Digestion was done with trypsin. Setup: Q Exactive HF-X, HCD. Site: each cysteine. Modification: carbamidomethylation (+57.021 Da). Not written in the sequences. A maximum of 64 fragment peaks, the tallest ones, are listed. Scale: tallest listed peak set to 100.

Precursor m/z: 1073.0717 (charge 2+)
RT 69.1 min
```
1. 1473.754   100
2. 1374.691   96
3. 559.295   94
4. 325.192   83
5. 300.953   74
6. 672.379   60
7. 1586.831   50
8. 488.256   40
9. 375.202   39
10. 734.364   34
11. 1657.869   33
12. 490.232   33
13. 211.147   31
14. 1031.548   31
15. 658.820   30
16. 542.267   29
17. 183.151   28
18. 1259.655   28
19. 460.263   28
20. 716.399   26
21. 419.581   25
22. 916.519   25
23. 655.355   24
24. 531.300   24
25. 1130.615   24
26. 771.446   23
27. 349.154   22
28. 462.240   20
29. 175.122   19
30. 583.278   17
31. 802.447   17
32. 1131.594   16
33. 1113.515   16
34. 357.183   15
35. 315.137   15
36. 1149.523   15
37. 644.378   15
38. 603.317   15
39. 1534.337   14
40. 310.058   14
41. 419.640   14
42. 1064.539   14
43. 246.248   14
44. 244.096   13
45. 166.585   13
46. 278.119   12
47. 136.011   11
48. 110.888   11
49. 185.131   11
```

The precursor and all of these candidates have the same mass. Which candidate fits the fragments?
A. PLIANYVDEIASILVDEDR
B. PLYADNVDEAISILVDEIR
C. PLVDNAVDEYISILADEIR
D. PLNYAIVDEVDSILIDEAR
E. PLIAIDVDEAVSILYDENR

D fits best. Matched ions (b and y): 8 for A, 2 for B, 5 for C, 19 for D and 2 for E.

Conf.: 0.99
Identified fragments: {"y13": 1473.754, "y12": 1374.691, "b5": 559.295, "b3": 325.192, "b6": 672.379, "y14": 1586.831, "b4": 488.256, "y3": 375.202, "y15": 1657.869, "y4": 490.232, "b2": 211.147, "y9": 1031.548, "b5-NH3": 542.267, "a2": 183.151, "y11": 1259.655, "a4": 460.263, "y6": 716.399, "y8": 916.519, "b6-NH3": 655.355, "a5": 531.300, "y10": 1130.615, "b7": 771.446, "NYA internal": 349.154, "LNYA internal": 462.240, "y1": 175.122, "y5": 603.317, "parent-NH3(2+)": 1064.539, "NY internal": 278.119, "AI internal": 185.131}